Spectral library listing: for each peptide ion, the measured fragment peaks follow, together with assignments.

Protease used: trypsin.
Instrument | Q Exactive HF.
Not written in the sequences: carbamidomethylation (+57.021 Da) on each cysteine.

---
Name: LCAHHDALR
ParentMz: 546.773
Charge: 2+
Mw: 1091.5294
x: [490.229, 611.319, 374.697, 819.425, 748.383, 86.097, 175.120, 359.241, 131.118, 474.265, 216.507, 110.071, 454.226, 490.738, 254.150, 274.122, 96.083, 169.530, 78.676]
rel_int: [100.0, 95.4, 69.2, 65.8, 58.5, 57.6, 53.8, 51.7, 49.0, 30.0, 28.2, 27.2, 21.3, 20.3, 17.8, 17.7, 16.8, 16.7, 14.8]
assignment: ["y8++", "y5", "y6++", "y7", "y6", "imm(L/I)", "y1", "y3", null, "y4", null, "imm(H)", null, null, null, "b2", null, null, null]
Match confidence: 99%

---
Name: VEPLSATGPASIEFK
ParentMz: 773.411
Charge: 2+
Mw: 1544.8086
x: [1107.567, 183.149, 949.501, 201.123, 848.445, 211.144, 930.492, 229.118, 659.355, 147.113, 791.429, 298.177, 1020.533, 294.181, 1317.702, 650.350, 129.102, 120.081, 901.816, 130.087, 110.072, 1023.547, 351.202]
rel_int: [100.0, 91.7, 63.2, 56.0, 49.9, 44.5, 34.5, 32.5, 32.4, 19.7, 19.1, 19.0, 18.4, 17.7, 15.3, 15.0, 14.7, 14.2, 11.7, 10.9, 10.5, 10.2, 9.9]
assignment: ["y11", "internal PL-CO", "y9", "a2", "y8", "internal PL", null, "b2", "y13++", "y1", "y7", "a3", "y10", "y2", "y13", "y13-H2O++", "y1-H2O", "imm(F)", null, "y1-NH3", null, null, null]
Match confidence: 99%

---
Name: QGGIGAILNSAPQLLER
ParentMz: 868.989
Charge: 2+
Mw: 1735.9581
x: [1140.642, 1027.554, 467.225, 396.188, 755.438, 1381.786, 913.502, 1253.716, 614.356, 859.980, 1141.621, 175.120, 243.109, 826.483, 1382.767, 136.076, 971.524, 311.172, 729.388, 325.187, 1123.588, 129.102, 199.180, 310.185, 842.458, 328.194, 147.112]
rel_int: [100.0, 71.0, 58.3, 56.9, 51.4, 50.7, 40.4, 39.4, 36.5, 33.3, 32.7, 32.3, 28.5, 16.1, 16.0, 14.9, 13.7, 12.7, 12.2, 11.2, 10.9, 10.9, 10.8, 10.7, 10.5, 9.8, 8.7]
assignment: ["y10", "y9", "b6-NH3", "b5-NH3", "y6", "y13", "y8", "y11", null, "parent-H2O++", null, "y1", "b3", "y7", null, null, null, null, null, null, null, null, null, null, null, null, null]
Match confidence: 99%